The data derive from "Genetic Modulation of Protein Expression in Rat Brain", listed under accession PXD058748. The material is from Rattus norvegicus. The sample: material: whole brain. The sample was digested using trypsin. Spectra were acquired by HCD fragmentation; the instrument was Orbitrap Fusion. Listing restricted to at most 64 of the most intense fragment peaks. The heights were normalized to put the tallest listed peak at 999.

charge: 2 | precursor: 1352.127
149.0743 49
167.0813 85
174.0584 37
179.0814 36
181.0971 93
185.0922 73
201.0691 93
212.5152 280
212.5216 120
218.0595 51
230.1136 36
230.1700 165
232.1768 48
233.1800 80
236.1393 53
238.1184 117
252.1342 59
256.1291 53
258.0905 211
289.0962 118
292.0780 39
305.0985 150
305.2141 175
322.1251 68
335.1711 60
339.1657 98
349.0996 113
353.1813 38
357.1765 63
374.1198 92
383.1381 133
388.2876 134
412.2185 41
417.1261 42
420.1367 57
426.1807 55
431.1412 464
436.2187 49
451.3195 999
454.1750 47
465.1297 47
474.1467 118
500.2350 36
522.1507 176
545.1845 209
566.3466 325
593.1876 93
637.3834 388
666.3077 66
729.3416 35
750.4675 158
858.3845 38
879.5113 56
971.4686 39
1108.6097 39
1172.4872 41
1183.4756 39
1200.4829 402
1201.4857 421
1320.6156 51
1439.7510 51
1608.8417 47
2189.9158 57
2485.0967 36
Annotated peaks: y1 +K(+304.21) (451.3195); y2 +D (566.3466); y3 +A (637.3834); y4 +I (750.4675); y5 +E (879.5113); y7 +TQ (1108.6097); y10 +TTE (1439.7510); b1 +(+42.01)-M (174.0584); b2 +M (305.0985); b3 +C(+57.02) (465.1297); b4 +G (522.1507); b5 +A (593.1876); b12-CH4SO (1200.4829); int. APS-H2O (238.1184); int. APS (256.1291); int. C(+57.02)GA (289.0962); int. MC(+57.02)G (349.0996); int. PSAT (357.1765); int. MC(+57.02)GA (420.1367); int. PATTE (500.2350); cleaved tag (305.2141); b12-CH4SO isotope (1201.4857)
Proposed peptide: (+42.01)-MMC(+57.02)GAPSATM(+15.99)PATTETQEIADK(+304.21)
Assignment confidence: very likely
Mods: acetylation on the N-terminus, carbamidomethylation on C3, oxidation on M10 and a TMTpro tag on K22
Chemical formula: C104[13C]7H184N26[15N]2O41S4
Monoisotopic mass: 2702.2232 Da
Explained intensity: 53%
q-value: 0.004
Protein's organism: Rattus norvegicus
Neutral mass: 2702.239 Da